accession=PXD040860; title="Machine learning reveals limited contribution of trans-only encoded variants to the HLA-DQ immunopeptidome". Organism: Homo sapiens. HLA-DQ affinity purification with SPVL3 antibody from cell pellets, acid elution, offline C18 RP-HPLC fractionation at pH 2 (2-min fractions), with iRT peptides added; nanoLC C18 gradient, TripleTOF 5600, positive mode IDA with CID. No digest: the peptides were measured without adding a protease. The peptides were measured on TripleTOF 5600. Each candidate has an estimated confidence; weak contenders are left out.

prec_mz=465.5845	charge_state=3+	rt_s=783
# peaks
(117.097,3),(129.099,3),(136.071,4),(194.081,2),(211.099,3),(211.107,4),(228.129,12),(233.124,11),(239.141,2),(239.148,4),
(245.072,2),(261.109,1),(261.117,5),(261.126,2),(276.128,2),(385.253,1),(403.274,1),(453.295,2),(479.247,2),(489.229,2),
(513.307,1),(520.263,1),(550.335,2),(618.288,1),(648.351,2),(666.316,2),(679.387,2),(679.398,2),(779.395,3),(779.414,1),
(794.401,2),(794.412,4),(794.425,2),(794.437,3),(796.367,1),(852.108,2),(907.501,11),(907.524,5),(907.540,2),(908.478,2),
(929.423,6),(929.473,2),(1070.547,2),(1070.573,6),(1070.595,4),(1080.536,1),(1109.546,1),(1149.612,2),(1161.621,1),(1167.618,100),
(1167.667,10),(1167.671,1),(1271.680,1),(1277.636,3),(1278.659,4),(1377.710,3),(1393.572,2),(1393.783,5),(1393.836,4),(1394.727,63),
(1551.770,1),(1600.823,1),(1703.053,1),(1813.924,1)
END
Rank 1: VQPYLDEFQKK (prob. 99%)
Mods: none; Calculated mass: 1393.7242 Da; Error: +5.4 ppm; Backbone bonds with an ion: 8 of 10; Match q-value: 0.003; Source protein: Apolipoprotein A-I (APOA1, P15497); Location: 120-130; Observed mass: 1393.732 Da; Order not fixed by the main ion series: Q9-K11
Ions assigned:
211.107: b2-17
228.129: b2
261.126: int PY
403.274: y3
550.335: y4
618.288: int PYLDE
648.351: y10(2+)
679.387: y5
794.401: y6
907.501: y7
1070.547: y8
1149.612: y9-18
1167.618: y9
1277.636: y10-18
1278.659: y10-17